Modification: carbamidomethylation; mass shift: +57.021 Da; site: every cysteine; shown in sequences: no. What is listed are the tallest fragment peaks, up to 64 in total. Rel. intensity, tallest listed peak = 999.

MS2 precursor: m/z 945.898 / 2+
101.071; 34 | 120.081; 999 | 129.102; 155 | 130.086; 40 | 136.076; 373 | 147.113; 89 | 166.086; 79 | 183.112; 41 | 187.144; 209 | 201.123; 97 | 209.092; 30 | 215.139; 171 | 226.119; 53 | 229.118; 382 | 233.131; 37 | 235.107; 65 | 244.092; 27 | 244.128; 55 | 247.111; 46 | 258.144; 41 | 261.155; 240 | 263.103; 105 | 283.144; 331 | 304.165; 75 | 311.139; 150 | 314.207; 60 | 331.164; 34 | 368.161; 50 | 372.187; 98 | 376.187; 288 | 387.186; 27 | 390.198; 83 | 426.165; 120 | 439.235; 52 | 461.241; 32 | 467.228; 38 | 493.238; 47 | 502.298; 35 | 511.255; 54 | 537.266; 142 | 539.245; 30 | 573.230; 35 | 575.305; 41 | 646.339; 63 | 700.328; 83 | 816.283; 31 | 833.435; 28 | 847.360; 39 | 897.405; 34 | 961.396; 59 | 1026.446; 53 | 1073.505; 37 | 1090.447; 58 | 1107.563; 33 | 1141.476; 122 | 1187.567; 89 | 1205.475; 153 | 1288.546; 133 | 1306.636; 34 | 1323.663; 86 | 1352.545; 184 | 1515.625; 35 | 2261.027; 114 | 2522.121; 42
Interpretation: IDFYFDENM[Oxidation]YFENK, probability 0.99
Theoretical neutral mass: 1889.7818 Da | Cleavages seen: 11 of 13 | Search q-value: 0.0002 | From protein: SET nuclear proto-oncogene a (seta, Q7ZUY0) | Observed mass: 1889.781 Da
Assignments: imm F (120.081), y1-H2O (129.102), y1-NH3 (130.086), imm Y (136.076), y1 (147.113), a2 (201.123), b2 (229.118), internal DF-CO (235.107), internal EN (244.092), y2-NH3 (244.128), y2 (261.155), internal DF (263.103), internal FY-CO (283.144), internal FY (311.139), y3-H2O (372.187), b3 (376.187), y3 (390.198), internal DFY (426.165), a4 (511.255), y4 (537.266), b4 (539.245), internal DFYF (573.230), y5 (700.328), y6 (847.360), y7-CH4SO (897.405), y8-CH4SO (1026.446), y8 (1090.447), y9-CH4SO (1141.476), y9 (1205.475), y10-CH4SO (1288.546), y10 (1352.545)

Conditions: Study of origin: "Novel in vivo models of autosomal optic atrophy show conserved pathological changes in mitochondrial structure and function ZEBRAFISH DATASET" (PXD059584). Derived from Danio rerio. Sample conditions: material: larval heads. For digestion, trypsin was used. MS used: Q Exactive. Fragment peaks have been charge-reduced to 1+ wherever their charge could be determined.